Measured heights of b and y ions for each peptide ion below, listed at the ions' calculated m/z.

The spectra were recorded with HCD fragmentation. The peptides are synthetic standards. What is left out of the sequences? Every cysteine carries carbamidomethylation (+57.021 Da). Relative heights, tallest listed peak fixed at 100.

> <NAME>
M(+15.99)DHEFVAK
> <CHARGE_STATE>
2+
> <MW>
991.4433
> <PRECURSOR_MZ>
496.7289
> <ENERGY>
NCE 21
Product m/z, Abund, Annotation
147.113, 75, y1
218.150, 60, y2
263.070, 33, b2
317.218, 13, y3
365.698, 97, y6(2+)
388.158, 6, b6(2+)
400.129, 15, b3
423.211, 10, y7(2+)
464.287, 19, y4
529.171, 20, b4
593.329, 31, y5
676.240, 19, b5
730.388, 50, y6
775.308, 72, b6
845.415, 19, y7
846.345, 100, b7

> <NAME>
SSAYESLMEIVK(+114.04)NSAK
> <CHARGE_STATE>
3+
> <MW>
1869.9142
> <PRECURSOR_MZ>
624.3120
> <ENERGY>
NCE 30
Product m/z, Abund, Annotation
147.113, 16, y1
175.071, 54, b2
218.150, 9, y2
246.108, 17, b3
305.182, 13, y3
331.185, 3, y5(2+)
380.719, 13, y6(2+)
409.172, 5, b4
419.225, 39, y4
437.261, 12, y7(2+)
501.783, 4, y8(2+)
538.214, 4, b5
567.303, 15, y9(2+)
623.845, 7, y10(2+)
625.246, 3, b6
661.363, 87, y5
667.361, 20, y11(2+)
731.882, 21, y12(2+)
738.330, 7, b7
760.431, 100, y6
813.414, 31, y13(2+)
848.932, 18, y14(2+)
869.371, 4, b8
873.515, 61, y7
892.448, 3, y15(2+)
998.414, 6, b9
1002.558, 69, y8
1133.598, 50, y9
1246.682, 9, y10
1333.714, 12, y11
1462.757, 3, y12

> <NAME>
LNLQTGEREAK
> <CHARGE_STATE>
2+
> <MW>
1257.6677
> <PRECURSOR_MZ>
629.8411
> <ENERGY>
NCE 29
Product m/z, Abund, Annotation
147.113, 20, y1
218.150, 33, y2
228.134, 100, b2
341.218, 29, b3
459.736, 5, y8(2+)
469.277, 5, b4
503.294, 11, y4
516.278, 71, y9(2+)
521.270, 5, b9(2+)
556.788, 3, b10(2+)
573.299, 64, y10(2+)
689.358, 31, y6
790.405, 80, y7
918.464, 70, y8
1031.548, 44, y9
1041.532, 24, b9
1112.569, 22, b10
1145.591, 3, y10

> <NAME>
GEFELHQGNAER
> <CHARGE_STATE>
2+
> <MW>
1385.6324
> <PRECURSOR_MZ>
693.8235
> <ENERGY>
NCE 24
Product m/z, Abund, Annotation
175.119, 17, y1
187.071, 6, b2
304.162, 6, y2
334.140, 14, b3
375.199, 7, y3
406.194, 30, y7(2+)
462.736, 28, y8(2+)
463.182, 27, b4
489.242, 7, y4
527.257, 23, y9(2+)
546.263, 49, y5
576.266, 17, b5
600.791, 90, y10(2+)
665.313, 5, y11(2+)
674.322, 72, y6
713.325, 43, b6
811.381, 100, y7
841.384, 27, b7
898.405, 6, b8
924.465, 33, y8
1012.448, 4, b9
1053.507, 12, y9
1083.485, 4, b10
1200.576, 5, y10
1212.528, 15, b11

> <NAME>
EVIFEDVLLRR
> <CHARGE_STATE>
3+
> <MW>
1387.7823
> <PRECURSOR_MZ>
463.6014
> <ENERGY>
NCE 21
Product m/z, Abund, Annotation
229.118, 4, b2
328.732, 3, y5(2+)
386.245, 7, y6(2+)
450.767, 27, y7(2+)
524.301, 100, y8(2+)
580.843, 49, y9(2+)
630.377, 1, y10(2+)

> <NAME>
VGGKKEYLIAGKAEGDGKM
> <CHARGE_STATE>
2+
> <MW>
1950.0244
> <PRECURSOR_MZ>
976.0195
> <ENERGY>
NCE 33
Product m/z, Abund, Annotation
278.153, 18, y2
335.175, 44, y3
342.214, 36, b4
470.309, 38, b5
507.223, 37, y5
599.351, 47, b6
636.266, 22, y6
707.303, 47, y7
762.414, 49, b7
808.936, 22, b16(2+)
835.398, 14, y8
837.446, 11, b17(2+)
869.464, 12, y16(2+)
875.499, 64, b8
892.419, 67, y9
897.975, 16, y17(2+)
901.494, 89, b18(2+)
926.485, 19, y18(2+)
963.456, 100, y10
988.583, 63, b9
1059.620, 42, b10
1076.541, 70, y11
1189.625, 40, y12
1244.736, 24, b12
1315.773, 11, b13
1352.688, 40, y13
1444.816, 11, b14
1481.730, 34, y14
1609.825, 17, y15
1616.864, 12, b16

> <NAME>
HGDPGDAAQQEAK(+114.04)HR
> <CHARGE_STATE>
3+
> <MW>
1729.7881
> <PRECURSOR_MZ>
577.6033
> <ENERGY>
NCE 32
Product m/z, Abund, Annotation
175.119, 24, y1
195.088, 25, b2
232.598, 2, b5(2+)
277.662, 3, y3(2+)
290.112, 5, b6(2+)
310.115, 60, b3
312.178, 35, y2
313.180, 12, y4(2+)
325.630, 29, b7(2+)
361.149, 24, b8(2+)
377.701, 7, y5(2+)
425.178, 4, b9(2+)
441.731, 6, y6(2+)
464.189, 7, b5
505.760, 7, y7(2+)
541.279, 8, y8(2+)
553.729, 2, b11(2+)
554.316, 29, y3
576.797, 17, y9(2+)
579.216, 79, b6
625.353, 67, y4
634.311, 2, y10(2+)
650.253, 100, b7
662.821, 3, y11(2+)
711.348, 83, y12(2+)
721.290, 80, b8
754.395, 87, y5
768.861, 9, y13(2+)
778.845, 4, b14(2+)
797.372, 22, y14(2+)
849.349, 31, b9
882.454, 90, y6
977.407, 9, b10
1010.513, 32, y7
1081.550, 10, y8
1106.450, 4, b11
1152.587, 5, y9
1177.487, 4, b12

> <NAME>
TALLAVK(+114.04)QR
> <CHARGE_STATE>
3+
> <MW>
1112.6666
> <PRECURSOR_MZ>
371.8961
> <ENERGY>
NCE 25
Product m/z, Abund, Annotation
173.092, 60, b2
175.119, 13, y1
273.161, 8, y3(2+)
286.176, 26, b3
303.178, 47, y2
322.696, 16, y4(2+)
358.214, 19, y5(2+)
399.260, 10, b4
414.756, 24, y6(2+)
470.297, 14, b5
471.298, 10, y7(2+)
506.817, 2, y8(2+)
545.315, 97, y3
569.366, 1, b6
644.384, 46, y4
715.421, 100, y5
828.505, 19, y6